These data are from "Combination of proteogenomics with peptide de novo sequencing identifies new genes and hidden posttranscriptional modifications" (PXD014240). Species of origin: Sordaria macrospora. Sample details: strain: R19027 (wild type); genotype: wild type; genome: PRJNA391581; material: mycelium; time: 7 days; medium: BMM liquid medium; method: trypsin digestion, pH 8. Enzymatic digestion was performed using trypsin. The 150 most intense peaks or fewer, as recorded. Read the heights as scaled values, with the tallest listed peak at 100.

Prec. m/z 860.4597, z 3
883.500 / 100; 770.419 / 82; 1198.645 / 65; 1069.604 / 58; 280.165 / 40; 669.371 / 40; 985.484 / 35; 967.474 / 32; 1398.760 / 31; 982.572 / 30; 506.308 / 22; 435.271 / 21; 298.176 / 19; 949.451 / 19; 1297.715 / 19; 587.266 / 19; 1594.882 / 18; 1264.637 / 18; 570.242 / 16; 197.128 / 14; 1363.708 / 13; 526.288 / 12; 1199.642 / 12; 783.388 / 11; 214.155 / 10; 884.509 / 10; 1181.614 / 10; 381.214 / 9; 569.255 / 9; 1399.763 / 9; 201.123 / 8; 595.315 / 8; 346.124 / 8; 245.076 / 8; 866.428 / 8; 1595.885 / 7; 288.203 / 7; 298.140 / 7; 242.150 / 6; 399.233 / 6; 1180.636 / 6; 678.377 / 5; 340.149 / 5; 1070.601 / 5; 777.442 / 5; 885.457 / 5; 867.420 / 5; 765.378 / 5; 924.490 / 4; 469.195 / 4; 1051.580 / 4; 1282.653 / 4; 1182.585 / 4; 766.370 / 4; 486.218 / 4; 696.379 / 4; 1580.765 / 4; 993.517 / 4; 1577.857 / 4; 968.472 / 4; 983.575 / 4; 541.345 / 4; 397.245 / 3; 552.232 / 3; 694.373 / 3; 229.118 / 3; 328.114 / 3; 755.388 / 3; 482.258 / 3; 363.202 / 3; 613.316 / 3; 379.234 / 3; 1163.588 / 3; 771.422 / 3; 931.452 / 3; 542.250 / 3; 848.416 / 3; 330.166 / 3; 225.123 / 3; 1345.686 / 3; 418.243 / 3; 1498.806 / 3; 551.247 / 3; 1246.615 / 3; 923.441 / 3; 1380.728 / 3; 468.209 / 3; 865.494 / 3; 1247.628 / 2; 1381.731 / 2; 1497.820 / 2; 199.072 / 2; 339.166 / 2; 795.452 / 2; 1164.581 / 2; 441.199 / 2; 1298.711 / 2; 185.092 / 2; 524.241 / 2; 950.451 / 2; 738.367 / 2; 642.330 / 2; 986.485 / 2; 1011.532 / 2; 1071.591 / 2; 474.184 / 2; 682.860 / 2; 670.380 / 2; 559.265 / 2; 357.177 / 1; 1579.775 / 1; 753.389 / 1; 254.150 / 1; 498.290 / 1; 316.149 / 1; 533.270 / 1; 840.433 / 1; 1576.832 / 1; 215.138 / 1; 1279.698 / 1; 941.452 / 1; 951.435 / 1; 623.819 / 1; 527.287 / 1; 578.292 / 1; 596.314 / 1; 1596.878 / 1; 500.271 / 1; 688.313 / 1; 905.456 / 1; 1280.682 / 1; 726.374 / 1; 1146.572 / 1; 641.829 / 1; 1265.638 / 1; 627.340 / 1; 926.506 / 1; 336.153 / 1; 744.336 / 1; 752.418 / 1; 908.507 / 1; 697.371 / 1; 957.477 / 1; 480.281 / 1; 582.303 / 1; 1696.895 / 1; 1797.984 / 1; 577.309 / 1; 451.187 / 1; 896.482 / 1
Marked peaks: 288.20 y2 +LR | 435.27 y3 +F | 506.31 y4 +A | 669.37 y5 +Y | 770.42 y6 +T | 883.50 y7 +L | 982.57 y8 +V | 1069.60 y9 +S | 1198.65 y10 +E | 1297.72 y11 +V | 1398.76 y12 +T | 1497.82 y13 +V | 1594.88 y14 +P | 242.15 b2 +QI | 357.18 b3 +D | 486.22 b4 +E | 587.27 b5 +T | 783.39 b7 +PV | 985.48 b9 +TT | 1181.61 b11 +PV | 1282.65 b12 +T | 418.24 y3-NH3 | 753.39 y6-NH3 | 865.49 y7-H2O | 1180.64 y10-H2O | 1279.70 y11-H2O | 1280.68 y11-NH3 | 1577.86 y14-NH3 | 225.12 b2-NH3 | 339.17 b3-H2O | 340.15 b3-NH3 | 468.21 b4-H2O | 469.20 b4-NH3 | 569.26 b5-H2O | 570.24 b5-NH3 | 765.38 b7-H2O | 866.43 b8-H2O | 967.47 b9-H2O | 1163.59 b11-H2O | 1264.64 b12-H2O | 1363.71 b13-H2O | 1579.78 b15-H2O | 1580.77 b15-NH3 | 214.16 a2 | 755.39 a7 | 197.13 internal PV | 201.12 internal VT | 215.14 internal LT | 229.12 internal ID | 245.08 internal DE | 280.17 internal TPV-H2O | 298.14 internal VES-H2O | 298.18 internal TPV | 316.15 internal VES | 328.11 internal DET-H2O | 330.17 internal TVE | 336.15 internal TYA | 346.12 internal DET | 397.25 internal PVTV | 526.29 internal PVTVE | 613.32 internal PVTVES | 527.29 internal PVTVE iso1 | 670.38 y5 iso1 | 771.42 y6 iso1 | 884.51 y7 iso1 | 968.47 b9-H2O iso1 | 983.58 y8 iso1 | 986.49 b9 iso1 | 1070.60 y9 iso1 | 1199.64 y10 iso1 | 1265.64 b12-H2O iso1 | 1298.71 y11 iso1 | 1399.76 y12 iso1 | 1595.89 y14 iso1 | 1596.88 y14 iso2
Best hit: QIDETPVTTPVTVESVLTYAFLR
Estimated confidence: confident
Modified residues: none | Calculated monoisotopic mass: 2578.3530 Da | Error: +1.6 ppm | Share of listed intensity explained: 82% | Bonds covered: 18 of 22 | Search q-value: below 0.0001 | Source protein: PPM-type phosphatase domain-containing protein (SMACR_07230, A0A8S8ZS67) | Order not fixed by the main ion series: Q1-I2, P6-V7, L22-R23